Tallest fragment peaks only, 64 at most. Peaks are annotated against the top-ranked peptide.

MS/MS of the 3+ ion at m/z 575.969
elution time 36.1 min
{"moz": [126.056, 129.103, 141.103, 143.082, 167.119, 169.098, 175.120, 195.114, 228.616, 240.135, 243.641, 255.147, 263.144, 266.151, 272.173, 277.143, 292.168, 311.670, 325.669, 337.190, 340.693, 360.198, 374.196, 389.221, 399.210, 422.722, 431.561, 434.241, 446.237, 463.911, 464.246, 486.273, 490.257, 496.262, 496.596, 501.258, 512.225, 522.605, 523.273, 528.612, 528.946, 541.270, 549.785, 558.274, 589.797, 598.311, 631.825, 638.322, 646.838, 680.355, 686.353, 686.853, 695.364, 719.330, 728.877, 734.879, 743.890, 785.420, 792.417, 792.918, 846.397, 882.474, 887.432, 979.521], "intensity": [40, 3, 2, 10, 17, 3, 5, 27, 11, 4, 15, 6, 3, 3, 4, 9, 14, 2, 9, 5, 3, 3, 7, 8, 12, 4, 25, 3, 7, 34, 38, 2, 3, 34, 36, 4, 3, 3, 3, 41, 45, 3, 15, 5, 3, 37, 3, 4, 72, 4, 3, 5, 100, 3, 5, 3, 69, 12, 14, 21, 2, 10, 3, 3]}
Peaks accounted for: no ion series assigned
Suggested sequence: no confident match
Measured neutral mass: 1724.885 Da

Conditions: Digestion: trypsin. The peptide ions were fragmented by HCD; the mass spectrometer was Orbitrap Exploris 480.